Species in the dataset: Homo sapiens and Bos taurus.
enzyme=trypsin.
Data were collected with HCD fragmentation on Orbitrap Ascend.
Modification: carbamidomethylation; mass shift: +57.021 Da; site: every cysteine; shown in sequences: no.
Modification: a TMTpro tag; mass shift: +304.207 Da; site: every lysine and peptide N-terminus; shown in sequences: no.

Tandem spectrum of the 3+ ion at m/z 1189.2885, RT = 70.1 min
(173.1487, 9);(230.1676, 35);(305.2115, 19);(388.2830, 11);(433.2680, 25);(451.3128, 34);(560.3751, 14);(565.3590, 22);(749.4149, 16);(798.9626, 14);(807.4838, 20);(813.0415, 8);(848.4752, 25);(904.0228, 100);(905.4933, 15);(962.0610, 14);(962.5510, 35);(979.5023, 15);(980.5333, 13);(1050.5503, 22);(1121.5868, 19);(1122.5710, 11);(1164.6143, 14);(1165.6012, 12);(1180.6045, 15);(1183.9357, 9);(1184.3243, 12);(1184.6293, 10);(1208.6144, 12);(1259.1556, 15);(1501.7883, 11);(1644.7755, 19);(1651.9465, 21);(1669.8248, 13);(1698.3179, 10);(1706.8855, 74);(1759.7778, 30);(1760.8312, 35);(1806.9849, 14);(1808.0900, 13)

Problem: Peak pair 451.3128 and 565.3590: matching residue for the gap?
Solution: The distance between the peaks is 114.0462, which fits the residue mass of asparagine (N), 114.0429.

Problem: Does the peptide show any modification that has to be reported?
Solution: No modifications to list.

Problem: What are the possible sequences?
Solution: QSTQVMAASMSAFDPLKNQDEINK - 0.98

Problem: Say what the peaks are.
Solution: {"451.3128": "y1", "565.3590": "y2", "807.4838": "y4", "1164.6143": "y7", "798.9626": "y8²⁺", "904.0228": "y10²⁺", "433.2680": "b1", "749.4149": "b4", "848.4752": "b5", "979.5023": "b6", "1050.5503": "b7", "1121.5868": "b8", "1208.6144": "b9", "1644.7755": "b13", "905.4933": "y5-NH3", "305.2115": "cleaved tag"}

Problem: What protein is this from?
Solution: Protein TFG (TFG, Q92734, Homo sapiens), residues 156 to 179; number of other genes with the same peptide: 1.

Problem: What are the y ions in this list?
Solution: y1, y2, y4, y7, y8 and y10.

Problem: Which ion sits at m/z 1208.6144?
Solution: You are looking at b9 at m/z 1208.6144, which corresponds to the first 9 residues (QSTQVMAAS), charge 1+.

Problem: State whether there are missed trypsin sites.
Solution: The enzyme failed to cut after K17, giving a count of 1.